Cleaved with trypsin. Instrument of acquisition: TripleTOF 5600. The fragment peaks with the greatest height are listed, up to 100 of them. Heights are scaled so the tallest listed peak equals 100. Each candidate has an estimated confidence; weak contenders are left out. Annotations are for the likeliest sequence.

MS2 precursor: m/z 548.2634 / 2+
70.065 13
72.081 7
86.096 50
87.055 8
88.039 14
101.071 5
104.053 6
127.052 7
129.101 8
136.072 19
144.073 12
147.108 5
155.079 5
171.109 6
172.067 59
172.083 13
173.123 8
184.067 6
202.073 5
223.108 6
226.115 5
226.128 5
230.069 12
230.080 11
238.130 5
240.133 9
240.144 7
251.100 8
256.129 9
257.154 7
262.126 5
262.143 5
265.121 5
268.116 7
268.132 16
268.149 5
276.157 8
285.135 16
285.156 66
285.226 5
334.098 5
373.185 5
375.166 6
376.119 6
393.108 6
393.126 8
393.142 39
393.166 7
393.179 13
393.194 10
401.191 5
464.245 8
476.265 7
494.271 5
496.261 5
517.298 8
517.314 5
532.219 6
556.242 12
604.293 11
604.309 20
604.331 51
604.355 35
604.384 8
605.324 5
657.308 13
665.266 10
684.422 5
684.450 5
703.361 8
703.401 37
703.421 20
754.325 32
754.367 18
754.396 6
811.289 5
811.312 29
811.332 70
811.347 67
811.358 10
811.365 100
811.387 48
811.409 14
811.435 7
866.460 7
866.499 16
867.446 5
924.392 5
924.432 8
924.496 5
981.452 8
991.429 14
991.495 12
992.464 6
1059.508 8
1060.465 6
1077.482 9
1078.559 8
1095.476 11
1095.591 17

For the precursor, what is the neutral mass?
M = (m/z − 1.00728) × 2 = 1094.512 Da.

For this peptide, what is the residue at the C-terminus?
K, that is, lysine.

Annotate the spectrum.
imm P at 70.07 | imm L/I at 86.10 | a1 at 87.06 | imm D at 88.04 | imm M at 104.05 | y1-18 at 129.10 | a2 at 144.07 | y1 at 147.11 | b2 at 172.07 | internal GPT at 256.13 | a3 at 257.15 | y2 at 262.14 | b3-17 at 268.13 | b3 at 285.16 | y3-18 at 375.17 | y3 at 393.18 | y4 at 556.24 | y5 at 657.31 | b7 at 703.36 | y6 at 754.33 | y7 at 811.37 | y8 at 924.43 | y9 at 981.45

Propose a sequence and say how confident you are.
NGIGPTYMDK (almost certain)

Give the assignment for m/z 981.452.
The peak at m/z 981.452 belongs to y9, i.e. the last 9 residues (GIGPTYMDK), charge 1+.

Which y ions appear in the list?
y1, y2, y3, y4, y5, y6, y7, y8 and y9.

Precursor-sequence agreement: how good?
By calculation the m/z is 548.2606, which means an error of +5.1 ppm.